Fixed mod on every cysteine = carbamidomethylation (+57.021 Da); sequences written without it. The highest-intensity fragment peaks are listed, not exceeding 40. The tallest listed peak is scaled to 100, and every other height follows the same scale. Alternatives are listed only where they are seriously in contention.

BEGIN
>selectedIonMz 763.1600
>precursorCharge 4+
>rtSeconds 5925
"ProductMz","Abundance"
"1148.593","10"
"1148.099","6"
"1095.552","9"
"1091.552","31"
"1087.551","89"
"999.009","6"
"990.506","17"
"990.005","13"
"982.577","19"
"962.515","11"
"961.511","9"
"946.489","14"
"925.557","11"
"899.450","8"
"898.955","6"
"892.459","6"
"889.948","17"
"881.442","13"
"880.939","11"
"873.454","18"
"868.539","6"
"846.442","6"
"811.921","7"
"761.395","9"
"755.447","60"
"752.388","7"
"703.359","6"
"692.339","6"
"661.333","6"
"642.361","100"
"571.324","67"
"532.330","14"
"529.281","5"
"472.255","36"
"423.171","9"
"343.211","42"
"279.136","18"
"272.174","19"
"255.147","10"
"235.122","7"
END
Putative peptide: RYVLPEDVDPHTVTSSLSAGGLLAVEAPR
Certainty: secure, 99%
Mods: none; Mass error: +7.5 ppm; Share of listed intensity explained: 86%; Cleavages seen: 17 of 28; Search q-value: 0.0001; Measured neutral mass: 3048.611 Da; Order not shown by the fragments: R1-L4, P5-D7, V8-D9, P10-H11, T12-V13, L17-S18, P28-R29
Peaks accounted for:
| m/z | ion |
|---|---|
| 235.12 | int. PH |
| 255.15 | y2-NH3 |
| 272.17 | y2 |
| 343.21 | y3 |
| 472.26 | y4 |
| 532.33 | b4 |
| 571.32 | y5 |
| 642.36 | y6 |
| 661.33 | b11²⁺ |
| 752.39 | b13-H2O²⁺ |
| 755.45 | y7 |
| 761.40 | b13²⁺ |
| 811.92 | b14²⁺ |
| 868.54 | y8 |
| 873.45 | b7 |
| 889.95 | b16-H2O²⁺ |
| 898.96 | b16²⁺ |
| 899.45 | b16²⁺ 13C |
| 925.56 | y9 |
| 946.49 | b17-H2O²⁺ |
| 982.58 | y10 |
| 990.01 | b18-H2O²⁺ |
| 990.51 | b18-NH3²⁺ |
| 999.01 | b18²⁺ |
| 1087.55 | b9 |
| 1091.55 | b21²⁺ |
| 1148.10 | b22²⁺ |
| 1148.59 | b22²⁺ 13C |

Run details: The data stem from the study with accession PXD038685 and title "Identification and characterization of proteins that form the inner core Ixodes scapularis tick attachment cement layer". The study covers Ixodes scapularis and Oryctolagus cuniculus. Experimental condition: extract: urea protein extract, trypsin digest. Enzyme used for proteolysis: trypsin. Note that the instrument was Q Exactive HF.